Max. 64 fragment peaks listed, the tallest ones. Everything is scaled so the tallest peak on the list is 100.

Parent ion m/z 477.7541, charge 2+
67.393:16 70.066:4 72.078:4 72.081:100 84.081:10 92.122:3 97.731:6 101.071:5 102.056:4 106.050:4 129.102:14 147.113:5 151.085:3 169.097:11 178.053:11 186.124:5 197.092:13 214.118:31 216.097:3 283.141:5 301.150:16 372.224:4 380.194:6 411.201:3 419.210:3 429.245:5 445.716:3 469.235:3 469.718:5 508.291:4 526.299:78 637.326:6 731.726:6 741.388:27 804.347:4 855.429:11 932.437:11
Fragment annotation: {"147.113": "y1+ +K", "372.224": "y3+ +PQ", "429.245": "y4+ +G", "526.299": "y5+ +P", "741.388": "y7+ +SQ", "855.429": "y8+ +N", "214.118": "b2+ +VN", "301.150": "b3+ +S", "129.102": "y1-H2O+", "637.326": "y6-NH3+", "419.210": "y8-H2O++", "197.092": "b2-NH3+", "283.141": "b3-H2O+", "411.201": "b4-H2O+", "186.124": "a2+", "469.235": "p-NH3++", "216.097": "SQ internal", "380.194": "QPGP internal", "70.066": "imm. P", "72.081": "imm. V", "84.081": "imm. K-NH3", "101.071": "imm. Q"}
Possible sequences:
1. VNSQPGPQK	very strong
PTMs: none; Monoisotopic mass: 953.4930 Da; Cleavages seen: 7 of 8; Organism: Homo sapiens

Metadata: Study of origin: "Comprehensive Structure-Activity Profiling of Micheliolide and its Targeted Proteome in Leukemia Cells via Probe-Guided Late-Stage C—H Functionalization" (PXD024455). Sample organism: Homo sapiens. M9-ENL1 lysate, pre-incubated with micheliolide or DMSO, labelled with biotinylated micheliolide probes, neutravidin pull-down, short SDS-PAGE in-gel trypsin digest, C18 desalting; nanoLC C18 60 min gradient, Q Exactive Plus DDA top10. Recorded for this sample: strain: M9-ENL1; material: cell lysate; extract: neutravidin pull-down with biotinylated micheliolide probe. The proteins underwent trypsin digestion. Instrument = Q Exactive Plus; fragmentation = HCD.